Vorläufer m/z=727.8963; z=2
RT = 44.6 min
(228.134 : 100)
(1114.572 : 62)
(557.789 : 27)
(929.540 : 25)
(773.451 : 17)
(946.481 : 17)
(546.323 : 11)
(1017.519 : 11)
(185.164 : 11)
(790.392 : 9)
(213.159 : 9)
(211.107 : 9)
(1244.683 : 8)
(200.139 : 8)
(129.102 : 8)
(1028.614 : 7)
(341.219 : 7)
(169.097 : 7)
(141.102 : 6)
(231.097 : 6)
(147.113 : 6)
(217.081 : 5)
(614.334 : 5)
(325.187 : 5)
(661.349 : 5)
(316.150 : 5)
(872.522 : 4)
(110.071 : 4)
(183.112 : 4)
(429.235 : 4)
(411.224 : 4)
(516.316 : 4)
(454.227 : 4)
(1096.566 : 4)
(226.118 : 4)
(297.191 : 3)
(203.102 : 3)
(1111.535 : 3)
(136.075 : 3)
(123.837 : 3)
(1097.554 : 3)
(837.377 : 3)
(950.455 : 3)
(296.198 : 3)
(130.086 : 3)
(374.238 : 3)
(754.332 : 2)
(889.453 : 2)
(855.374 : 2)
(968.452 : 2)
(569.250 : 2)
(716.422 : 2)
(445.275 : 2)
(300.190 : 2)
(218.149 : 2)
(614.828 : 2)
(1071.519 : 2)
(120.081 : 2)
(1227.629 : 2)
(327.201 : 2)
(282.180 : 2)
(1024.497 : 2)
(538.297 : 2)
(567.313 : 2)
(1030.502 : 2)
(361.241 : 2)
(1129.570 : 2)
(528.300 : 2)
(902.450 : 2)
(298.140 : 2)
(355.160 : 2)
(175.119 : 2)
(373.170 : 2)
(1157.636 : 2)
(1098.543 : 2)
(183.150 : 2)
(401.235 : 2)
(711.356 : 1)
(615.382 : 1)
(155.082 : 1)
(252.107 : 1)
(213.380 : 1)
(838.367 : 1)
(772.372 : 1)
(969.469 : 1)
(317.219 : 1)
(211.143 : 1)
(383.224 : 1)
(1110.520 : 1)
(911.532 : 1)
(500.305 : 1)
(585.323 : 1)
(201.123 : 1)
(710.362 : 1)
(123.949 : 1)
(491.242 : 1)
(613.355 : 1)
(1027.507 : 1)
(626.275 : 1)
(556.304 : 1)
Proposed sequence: INIPAGVEDGQTIK
ID confidence: 99%
Mods: none | Calculated monoisotopic mass: 1453.7777 Da | Error: +0.3 ppm | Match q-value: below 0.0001 | Neutral mass: 1453.778 Da
Annotation:
129.10 y1-H2O
130.09 y1-NH3
141.10 internal PA-CO
147.11 y1
169.10 internal PA
183.15 internal IP-CO
200.14 a2
211.11 b2-NH3
211.14 internal IP
226.12 internal PAG
228.13 b2
282.18 internal IPA
325.19 internal NIP
341.22 b3
361.24 y3
454.23 internal PAGVE
546.32 y5
557.79 y11^2
614.33 y12^2
661.35 y6
790.39 y7
889.45 y8
946.48 y9
1017.52 y10
1096.57 y11-H2O
1097.55 y11-NH3
1114.57 y11

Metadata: The sample analysed here came from Maribacter sp. MAR_2009_72. The sample: strain: MAR_2009_72 (DSM 29384); material: cells; medium: HaHa_100V with 0.3 g/L casamino acids; treatment: galactose; dose: 2 g/L; time: harvest at OD600 0.25. The protein sample was treated with trypsin for digestion. Fragmentation by HCD; spectra measured on Q Exactive HF.